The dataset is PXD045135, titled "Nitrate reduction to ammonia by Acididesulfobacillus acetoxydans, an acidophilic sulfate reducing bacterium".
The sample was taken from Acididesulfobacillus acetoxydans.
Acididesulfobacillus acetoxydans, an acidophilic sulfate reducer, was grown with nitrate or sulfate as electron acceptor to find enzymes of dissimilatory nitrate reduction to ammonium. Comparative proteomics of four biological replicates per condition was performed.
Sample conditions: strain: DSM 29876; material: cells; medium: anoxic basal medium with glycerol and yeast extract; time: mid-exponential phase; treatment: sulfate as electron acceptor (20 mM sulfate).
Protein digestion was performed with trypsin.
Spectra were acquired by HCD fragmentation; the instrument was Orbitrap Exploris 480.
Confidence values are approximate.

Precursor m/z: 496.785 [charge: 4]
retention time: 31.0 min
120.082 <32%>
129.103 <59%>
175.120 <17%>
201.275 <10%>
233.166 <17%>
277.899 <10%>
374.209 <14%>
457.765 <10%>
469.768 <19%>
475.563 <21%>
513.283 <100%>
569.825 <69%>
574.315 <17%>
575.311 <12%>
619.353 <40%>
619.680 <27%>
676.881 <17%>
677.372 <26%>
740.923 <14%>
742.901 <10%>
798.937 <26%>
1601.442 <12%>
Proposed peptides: {"KFIDKDVLSFSIPYRR": "90%"}
Modifications: none; Chemical formula: C93H146N24O24; Theoretical neutral mass: 1983.0942 Da; Bonds covered: 7 of 15; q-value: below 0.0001; Species: Acididesulfobacillus acetoxydans; Observed mass: 1983.111 Da; Residues the ladder does not order: K1-D4, F10-R15
Fragment ions:
- 120.08: imm F
- 175.12: y1
- 374.21: b6++
- 469.77: y7++
- 513.28: y8++
- 569.83: y9++
- 574.32: y4-NH3
- 619.35: y10++
- 676.88: y11++
- 740.92: y12++